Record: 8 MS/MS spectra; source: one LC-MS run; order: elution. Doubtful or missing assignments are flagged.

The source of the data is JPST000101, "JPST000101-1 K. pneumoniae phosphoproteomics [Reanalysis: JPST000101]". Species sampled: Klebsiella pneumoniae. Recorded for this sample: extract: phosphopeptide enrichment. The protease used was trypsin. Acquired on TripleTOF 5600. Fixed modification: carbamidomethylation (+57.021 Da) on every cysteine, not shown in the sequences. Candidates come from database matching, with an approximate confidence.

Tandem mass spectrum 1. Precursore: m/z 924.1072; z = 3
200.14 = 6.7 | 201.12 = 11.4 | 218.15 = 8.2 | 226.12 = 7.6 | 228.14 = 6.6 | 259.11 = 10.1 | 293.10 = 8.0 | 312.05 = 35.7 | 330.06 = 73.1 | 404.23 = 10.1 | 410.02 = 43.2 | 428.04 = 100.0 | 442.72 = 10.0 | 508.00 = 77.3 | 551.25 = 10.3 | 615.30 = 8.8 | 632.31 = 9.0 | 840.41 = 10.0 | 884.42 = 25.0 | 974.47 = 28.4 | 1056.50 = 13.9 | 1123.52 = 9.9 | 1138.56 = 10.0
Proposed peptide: TAPSGHYTLQLSSSSNYDNLNNWAK with an M+2 precursor (0.90)
Intensity explained: 20%
Peaks accounted for: 218.15 [y2], 404.23 [y3], 632.31 [y5], 974.47 [y8], 551.25 [b6], 1056.50 [b10], 200.14 [y2-H2O], 201.12 [y2-NH3], 615.30 [y5-NH3]

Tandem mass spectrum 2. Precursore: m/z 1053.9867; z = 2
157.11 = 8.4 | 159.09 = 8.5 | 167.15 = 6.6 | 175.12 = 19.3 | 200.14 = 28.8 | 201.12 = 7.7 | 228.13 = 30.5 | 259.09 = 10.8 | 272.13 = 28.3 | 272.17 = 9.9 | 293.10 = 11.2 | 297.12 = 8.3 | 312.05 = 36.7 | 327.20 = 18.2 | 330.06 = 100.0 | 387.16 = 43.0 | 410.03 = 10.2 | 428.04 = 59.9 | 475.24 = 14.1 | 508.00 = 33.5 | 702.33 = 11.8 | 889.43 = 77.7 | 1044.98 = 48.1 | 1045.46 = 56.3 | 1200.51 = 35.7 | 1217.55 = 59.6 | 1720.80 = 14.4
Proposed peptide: RDDASQTLNTDWVEWNR with an M+1 precursor (0.90)
Intensity explained: 50%
Peaks accounted for: 175.12 [y1], 475.24 [y3], 889.43 [y6], 272.13 [b2], 387.16 [b3], 1217.55 [b11], 157.11 [y1-H2O], 1200.51 [b11-NH3], 1044.98 [prec-NH3++], 200.14 [internal-LN-CO], 228.13 [internal-LN], 159.09 [imm. W]

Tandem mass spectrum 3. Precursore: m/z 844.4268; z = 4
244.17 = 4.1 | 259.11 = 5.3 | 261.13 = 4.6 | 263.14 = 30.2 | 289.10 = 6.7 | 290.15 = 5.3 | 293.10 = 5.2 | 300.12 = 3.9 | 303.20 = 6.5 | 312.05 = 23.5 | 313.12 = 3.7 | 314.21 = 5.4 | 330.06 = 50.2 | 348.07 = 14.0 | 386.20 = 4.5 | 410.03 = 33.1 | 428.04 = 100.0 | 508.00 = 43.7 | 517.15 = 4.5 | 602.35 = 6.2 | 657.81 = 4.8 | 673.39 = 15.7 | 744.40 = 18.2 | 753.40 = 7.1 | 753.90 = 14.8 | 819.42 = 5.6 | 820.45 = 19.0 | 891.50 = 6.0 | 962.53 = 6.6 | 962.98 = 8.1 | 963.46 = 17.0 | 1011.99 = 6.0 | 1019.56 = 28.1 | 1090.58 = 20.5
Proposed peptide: SLLKPEHQGLATETMCQMNLAGAAFAAIDGVK with an M+2 precursor (0.60) or SLLKPEHQ(deam)GLATETMCQMNLAGAAFAAIDGVK with an M+1 precursor (0.25) or another sequence or form (0.15)
A deamidated peptide is hard to tell from a heavier isotope of the unmodified one.
Species: Klebsiella pneumoniae
Peaks accounted for, assuming the first: 303.20 [y3], 602.35 [y6], 673.39 [y7], 820.45 [y8], 891.50 [y9], 962.53 [y10], 1019.56 [y11], 1090.58 [y12], 314.21 [b3], 753.40 [b14++], 962.98 [b17++], 744.40 [b14-H2O++], 290.15 [internal-AAF]

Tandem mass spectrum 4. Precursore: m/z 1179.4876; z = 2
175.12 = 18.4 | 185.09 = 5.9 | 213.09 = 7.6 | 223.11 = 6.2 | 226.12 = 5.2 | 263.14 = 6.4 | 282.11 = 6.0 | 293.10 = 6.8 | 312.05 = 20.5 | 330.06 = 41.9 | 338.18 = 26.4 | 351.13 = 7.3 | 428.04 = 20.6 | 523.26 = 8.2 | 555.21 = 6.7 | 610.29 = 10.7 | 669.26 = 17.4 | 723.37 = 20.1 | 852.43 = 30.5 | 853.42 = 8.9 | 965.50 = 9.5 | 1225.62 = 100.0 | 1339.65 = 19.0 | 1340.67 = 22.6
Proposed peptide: S(ph)YDPDSSWN(deam)PYLELSANYR (0.25) or SY(ph)DPDSSWNPYLELSANYR with an M+1 precursor (0.20) or S(ph)YDPDSSWNPYLELSANYR with an M+1 precursor (0.15) or SYDPDS(ph)SWNPYLELSANYR with an M+1 precursor (0.15) or another sequence or form (0.25)
Peaks accounted for, assuming the first: 175.12 [y1], 338.18 [y2], 523.26 [y4], 610.29 [y5], 723.37 [y6], 852.43 [y7], 965.50 [y8], 1225.62 [y10], 1340.67 [y11], 185.09 [internal-DP-CO], 213.09 [internal-DP]

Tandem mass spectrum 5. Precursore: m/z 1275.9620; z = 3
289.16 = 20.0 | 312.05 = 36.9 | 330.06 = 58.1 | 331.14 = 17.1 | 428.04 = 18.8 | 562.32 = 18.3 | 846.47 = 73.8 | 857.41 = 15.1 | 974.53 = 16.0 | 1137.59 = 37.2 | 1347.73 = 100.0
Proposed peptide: TNTPLAYNDSDN(deam)GQNQIGLNFSLPLYQGGAVTSQVK (0.20) or TNTPLAYNDSDNGQNQIGLNFSLPLYQGGAVTSQVK with an M+1 precursor (0.20) or another sequence or form (0.60)
A deamidated peptide is hard to tell from a heavier isotope of the unmodified one.
Peaks accounted for, assuming the first: 562.32 [y5], 846.47 [y9], 974.53 [y10], 1137.59 [y11], 1347.73 [y13], 857.41 [b8-H2O]

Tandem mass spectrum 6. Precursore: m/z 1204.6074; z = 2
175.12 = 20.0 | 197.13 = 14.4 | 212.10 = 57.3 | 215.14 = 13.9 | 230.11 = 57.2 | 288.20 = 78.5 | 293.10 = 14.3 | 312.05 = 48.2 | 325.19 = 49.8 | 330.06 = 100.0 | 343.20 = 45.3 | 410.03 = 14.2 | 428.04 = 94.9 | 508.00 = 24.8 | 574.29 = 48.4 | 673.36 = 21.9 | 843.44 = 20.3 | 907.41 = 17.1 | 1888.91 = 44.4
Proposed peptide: GATLIGSGIETMQQISM(ox)VGNDLR with an M+1 precursor (0.75) or GATLIGSGIETM(ox)QQISMVGNDLR with an M+1 precursor (0.15)
These differ only in where the modification sits.
Peaks accounted for, assuming the first: 175.12 [y1], 288.20 [y2], 574.29 [y5], 673.36 [y6], 230.11 [b3], 343.20 [b4], 843.44 [y8-CH4SO], 212.10 [b3-H2O], 325.19 [b4-H2O], 197.13 [internal-TL-H2O], 215.14 [internal-TL]

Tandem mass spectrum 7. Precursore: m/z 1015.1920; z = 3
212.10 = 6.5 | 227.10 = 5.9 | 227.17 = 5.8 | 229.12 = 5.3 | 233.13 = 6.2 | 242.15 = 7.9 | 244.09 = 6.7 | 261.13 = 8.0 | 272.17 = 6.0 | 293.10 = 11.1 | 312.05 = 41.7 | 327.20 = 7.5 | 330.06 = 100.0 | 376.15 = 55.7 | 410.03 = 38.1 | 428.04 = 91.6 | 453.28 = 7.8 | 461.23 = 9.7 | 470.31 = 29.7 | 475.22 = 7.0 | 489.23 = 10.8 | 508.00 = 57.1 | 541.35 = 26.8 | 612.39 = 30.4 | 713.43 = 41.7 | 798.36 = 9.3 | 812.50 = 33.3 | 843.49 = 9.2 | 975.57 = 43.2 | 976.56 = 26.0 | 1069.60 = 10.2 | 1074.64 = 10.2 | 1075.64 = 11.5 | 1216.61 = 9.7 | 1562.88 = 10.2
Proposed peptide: DASAM(ox)VLSTEFALQPYDIVYVTAAPVVR with an M+1 precursor (0.90)
Intensity explained: 39% | Species: Klebsiella pneumoniae
Peaks accounted for: 470.31 [y4], 541.35 [y5], 612.39 [y6], 713.43 [y7], 812.50 [y8], 975.57 [y9], 1074.64 [y10], 1562.88 [y14], 453.28 [y4-NH3], 376.15 [internal-PYD], 489.23 [internal-PYDI], 1075.64 [y10 M+1]

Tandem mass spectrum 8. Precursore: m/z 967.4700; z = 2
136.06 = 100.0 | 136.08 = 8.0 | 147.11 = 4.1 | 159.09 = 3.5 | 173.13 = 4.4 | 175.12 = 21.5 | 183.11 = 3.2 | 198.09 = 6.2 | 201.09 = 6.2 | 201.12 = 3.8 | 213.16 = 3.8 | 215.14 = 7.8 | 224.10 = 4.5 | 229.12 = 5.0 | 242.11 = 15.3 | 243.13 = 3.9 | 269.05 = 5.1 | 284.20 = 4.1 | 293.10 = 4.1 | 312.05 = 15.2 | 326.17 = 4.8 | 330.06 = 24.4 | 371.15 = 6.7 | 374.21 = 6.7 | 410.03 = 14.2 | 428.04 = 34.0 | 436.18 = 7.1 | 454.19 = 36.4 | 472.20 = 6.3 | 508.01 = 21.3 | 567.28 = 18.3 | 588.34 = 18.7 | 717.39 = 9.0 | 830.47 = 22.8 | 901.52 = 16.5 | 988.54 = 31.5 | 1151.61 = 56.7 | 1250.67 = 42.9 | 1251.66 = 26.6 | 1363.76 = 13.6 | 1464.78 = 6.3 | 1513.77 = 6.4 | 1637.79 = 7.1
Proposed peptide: S(ph)TAETIVYSALETLAQR with an M+1 precursor (0.75) or ST(ph)AETIVYSALETLAQR with an M+1 precursor (0.20)
These differ only in where the modification sits.
Species: Klebsiella pneumoniae
Peaks accounted for, assuming the first: 175.12 [y1], 374.21 [y3], 588.34 [y5], 717.39 [y6], 830.47 [y7], 901.52 [y8], 988.54 [y9], 1151.61 [y10], 1250.67 [y11], 1363.76 [y12], 269.05 [b2], 242.11 [b3-H3PO4], 371.15 [b4-H3PO4], 472.20 [b5-H3PO4], 201.09 [internal-AE], 213.16 [internal-IV], 215.14 [internal-TI], 243.13 [internal-LE], 136.08 [imm. Y]